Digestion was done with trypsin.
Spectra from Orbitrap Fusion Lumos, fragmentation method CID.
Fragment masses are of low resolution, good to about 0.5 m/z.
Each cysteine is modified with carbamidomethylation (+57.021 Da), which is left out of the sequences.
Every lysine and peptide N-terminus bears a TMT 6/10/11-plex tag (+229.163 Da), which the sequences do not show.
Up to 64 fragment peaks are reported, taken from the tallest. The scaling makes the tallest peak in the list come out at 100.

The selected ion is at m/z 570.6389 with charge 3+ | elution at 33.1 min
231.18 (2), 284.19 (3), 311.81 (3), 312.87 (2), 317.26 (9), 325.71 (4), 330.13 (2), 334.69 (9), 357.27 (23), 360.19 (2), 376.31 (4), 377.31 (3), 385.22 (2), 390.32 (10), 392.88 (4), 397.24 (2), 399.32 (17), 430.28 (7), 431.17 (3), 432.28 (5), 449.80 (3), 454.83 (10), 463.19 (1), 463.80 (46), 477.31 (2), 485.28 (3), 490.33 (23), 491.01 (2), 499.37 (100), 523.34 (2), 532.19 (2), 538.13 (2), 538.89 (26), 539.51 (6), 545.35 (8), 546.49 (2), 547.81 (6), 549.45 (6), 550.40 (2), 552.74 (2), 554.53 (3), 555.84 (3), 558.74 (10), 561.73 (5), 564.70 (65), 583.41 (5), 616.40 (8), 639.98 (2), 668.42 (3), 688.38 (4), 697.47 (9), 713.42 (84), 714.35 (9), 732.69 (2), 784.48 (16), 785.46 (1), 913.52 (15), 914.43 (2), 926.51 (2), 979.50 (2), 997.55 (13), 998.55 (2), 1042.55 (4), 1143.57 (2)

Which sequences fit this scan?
{"SLHTEEAPALDAAR": 0.99}

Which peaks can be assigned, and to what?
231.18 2 unknown
284.19 3 b3(2+)
311.81 3 unknown
312.87 2 unknown
317.26 9 y3 or b1
325.71 4 unknown
330.13 2 unknown
334.69 9 b4(2+)
357.27 23 y7(2+)
360.19 2 unknown
376.31 4 unknown
377.31 3 unknown
385.22 2 unknown
390.32 10 b5-18(2+)
392.88 4 y8(2+)
397.24 2 unknown
399.32 17 b5(2+)
430.28 7 b2
431.17 3 b2 13C
432.28 5 y4
449.80 3 unknown
454.83 10 b6-18(2+)
463.19 1 unknown
463.80 46 b6(2+)
477.31 2 unknown
485.28 3 unknown
490.33 23 b7-18(2+)
491.01 2 unknown
499.37 100 b7(2+)
523.34 2 unknown
532.19 2 unknown
538.13 2 unknown
538.89 26 b8-18(2+)
539.51 6 unknown
545.35 8 y5
546.49 2 y5 13C
547.81 6 b8(2+)
549.45 6 b3-18
550.40 2 b3-18 13C
552.74 2 unknown
554.53 3 unknown
555.84 3 unknown
558.74 10 unknown
561.73 5 unknown
564.70 65 p-18(3+)
583.41 5 b9(2+)
616.40 8 y6
639.98 2 b10(2+)
668.42 3 b4
688.38 4 unknown
697.47 9 y13(2+) or b11(2+)
713.42 84 y7
714.35 9 y7 13C
732.69 2 unknown
784.48 16 y8
785.46 1 y8 13C
913.52 15 y9
914.43 2 y9 13C
926.51 2 b6
979.50 2 unknown
997.55 13 b7
998.55 2 b7 13C
1042.55 4 y10
1143.57 2 y11

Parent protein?
IQ motif and SEC7 domain-containing protein 1 (IQSEC1, Q6DN90), residues 262 to 275.

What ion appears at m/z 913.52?
You are looking at y9 at m/z 913.52, which corresponds to the last 9 residues (EAPALDAAR), charge 1+.

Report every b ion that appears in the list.
b2, b3, b4, b5, b6, b7, b8, b9 and b10.